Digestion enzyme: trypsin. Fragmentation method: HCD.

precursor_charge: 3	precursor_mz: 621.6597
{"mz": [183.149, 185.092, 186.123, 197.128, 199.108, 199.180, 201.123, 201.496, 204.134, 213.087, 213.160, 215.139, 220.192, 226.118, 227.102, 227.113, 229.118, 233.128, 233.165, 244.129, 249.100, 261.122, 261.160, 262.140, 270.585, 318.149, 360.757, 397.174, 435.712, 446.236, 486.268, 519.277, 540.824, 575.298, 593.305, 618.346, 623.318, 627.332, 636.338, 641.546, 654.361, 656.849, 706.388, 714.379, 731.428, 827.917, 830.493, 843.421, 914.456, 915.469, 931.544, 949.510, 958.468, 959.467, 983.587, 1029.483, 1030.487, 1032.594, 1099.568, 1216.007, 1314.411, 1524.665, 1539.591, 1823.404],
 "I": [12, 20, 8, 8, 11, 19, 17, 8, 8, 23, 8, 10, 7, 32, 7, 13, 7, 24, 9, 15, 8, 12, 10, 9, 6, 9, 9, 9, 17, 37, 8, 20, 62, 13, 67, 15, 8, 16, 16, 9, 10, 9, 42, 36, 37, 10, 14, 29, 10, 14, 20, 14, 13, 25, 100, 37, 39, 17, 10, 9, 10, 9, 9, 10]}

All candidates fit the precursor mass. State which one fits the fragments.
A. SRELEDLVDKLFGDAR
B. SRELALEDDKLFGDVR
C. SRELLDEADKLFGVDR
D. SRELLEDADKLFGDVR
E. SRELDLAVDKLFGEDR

Which one? C, SRELLDEADKLFGVDR. Per candidate, the matched b and y ions number 3 for A, 7 for B, 10 for C, 8 for D and 3 for E.

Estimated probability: 99%
Ion assignments:
mz,ion
446.236,y4
593.305,y5
706.388,y6
949.510,y8
575.298,y10++
486.268,b4
714.379,b6
843.421,b7
914.456,b8
1029.483,b9
227.113,b2-NH3
1030.487,b9 iso1